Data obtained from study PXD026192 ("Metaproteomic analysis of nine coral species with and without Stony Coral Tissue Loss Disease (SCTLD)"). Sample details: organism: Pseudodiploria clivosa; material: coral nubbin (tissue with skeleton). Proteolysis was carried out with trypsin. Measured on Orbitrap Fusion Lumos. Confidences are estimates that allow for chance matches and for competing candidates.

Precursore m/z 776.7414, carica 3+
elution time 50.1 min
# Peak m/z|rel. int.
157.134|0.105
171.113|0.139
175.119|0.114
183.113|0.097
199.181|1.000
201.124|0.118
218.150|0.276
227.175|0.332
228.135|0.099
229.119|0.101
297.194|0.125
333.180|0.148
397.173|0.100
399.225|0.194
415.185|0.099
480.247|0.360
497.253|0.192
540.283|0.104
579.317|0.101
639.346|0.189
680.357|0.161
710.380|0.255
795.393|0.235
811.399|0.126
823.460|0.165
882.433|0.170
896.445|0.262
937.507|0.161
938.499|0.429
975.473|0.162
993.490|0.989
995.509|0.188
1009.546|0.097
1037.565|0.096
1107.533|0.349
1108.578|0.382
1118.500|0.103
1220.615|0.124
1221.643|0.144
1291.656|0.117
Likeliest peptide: TLQEKYESQLAYVQ[+0.9840]SQ[+0.9840]VLAK, low
Peaks accounted for: 201.124: y2-NH3, 218.150: y2, 710.380: y13-NH3(2+), 1037.565: y9, 1107.533: b9, 1108.578: y10, 1220.615: b10, 1291.656: b11